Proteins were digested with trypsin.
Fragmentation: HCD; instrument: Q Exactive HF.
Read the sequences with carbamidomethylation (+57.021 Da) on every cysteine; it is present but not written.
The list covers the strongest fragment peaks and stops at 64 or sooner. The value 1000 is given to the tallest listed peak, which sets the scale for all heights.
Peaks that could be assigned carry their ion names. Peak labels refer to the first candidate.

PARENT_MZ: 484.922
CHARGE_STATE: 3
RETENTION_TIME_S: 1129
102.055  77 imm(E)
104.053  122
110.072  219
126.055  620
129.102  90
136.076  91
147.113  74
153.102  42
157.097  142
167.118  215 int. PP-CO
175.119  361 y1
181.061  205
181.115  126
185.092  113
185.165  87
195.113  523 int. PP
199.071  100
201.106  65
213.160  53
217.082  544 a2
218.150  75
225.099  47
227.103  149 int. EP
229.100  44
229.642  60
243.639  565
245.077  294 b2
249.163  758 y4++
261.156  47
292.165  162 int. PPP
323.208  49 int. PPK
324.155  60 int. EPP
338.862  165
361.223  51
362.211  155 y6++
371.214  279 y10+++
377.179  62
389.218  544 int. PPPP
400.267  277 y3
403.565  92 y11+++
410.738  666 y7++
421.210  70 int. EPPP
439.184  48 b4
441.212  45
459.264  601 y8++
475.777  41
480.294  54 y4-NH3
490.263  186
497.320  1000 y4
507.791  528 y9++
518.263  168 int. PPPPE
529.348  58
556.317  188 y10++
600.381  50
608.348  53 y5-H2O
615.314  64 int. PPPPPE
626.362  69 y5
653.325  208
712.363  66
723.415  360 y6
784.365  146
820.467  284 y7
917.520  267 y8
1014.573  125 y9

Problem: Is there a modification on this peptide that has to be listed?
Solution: No.

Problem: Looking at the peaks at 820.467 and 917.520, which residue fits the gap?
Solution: The peaks are 97.053 apart, matching proline (P) with residue mass 97.053.

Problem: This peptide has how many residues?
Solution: It has 13 residues.

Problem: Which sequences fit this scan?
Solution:
1. DEPPPPPPEPPKR (0.99)